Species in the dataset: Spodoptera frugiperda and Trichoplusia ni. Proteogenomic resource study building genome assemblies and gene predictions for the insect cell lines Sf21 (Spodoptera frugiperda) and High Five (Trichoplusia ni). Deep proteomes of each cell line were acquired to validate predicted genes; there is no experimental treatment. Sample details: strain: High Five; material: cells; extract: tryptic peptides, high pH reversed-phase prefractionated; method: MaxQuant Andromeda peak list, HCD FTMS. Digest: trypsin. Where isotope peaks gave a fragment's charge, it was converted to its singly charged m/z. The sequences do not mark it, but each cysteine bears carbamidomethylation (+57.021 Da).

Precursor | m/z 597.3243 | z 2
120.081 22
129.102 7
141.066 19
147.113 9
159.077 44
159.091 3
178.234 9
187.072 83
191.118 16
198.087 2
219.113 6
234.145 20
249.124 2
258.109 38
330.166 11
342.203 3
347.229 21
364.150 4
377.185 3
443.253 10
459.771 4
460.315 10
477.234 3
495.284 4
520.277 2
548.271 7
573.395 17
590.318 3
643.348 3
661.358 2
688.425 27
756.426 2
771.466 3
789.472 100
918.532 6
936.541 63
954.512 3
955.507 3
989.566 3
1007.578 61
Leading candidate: GEAFTDLLLSK
Probability: 99%
Other contenders: n/a
Theoretical neutral mass: 1192.6340 Da | Intensity explained: 91% | Bond coverage: 9 of 10 | Observed mass: 1192.634 Da
Ion assignments:
147.113 → y_1
234.145 → y_2
347.229 → y_3
460.315 → y_4
573.395 → y_5
688.425 → y_6
789.472 → y_7
936.541 → y_8
1007.578 → y_9
187.072 → b_2
258.109 → b_3
129.102 → y_1-H2O
771.466 → y_7-H2O
918.532 → y_8-H2O
459.771 → y_8-H2O^2+
989.566 → y_9-H2O
495.284 → y_9-H2O^2+
159.077 → a_2
191.118 → internal AF-CO
219.113 → internal AF
249.124 → internal FT
330.166 → internal TDL
342.203 → internal DLL
364.150 → internal FTD
443.253 → internal TDLL
477.234 → internal FTDL
120.081 → immonium F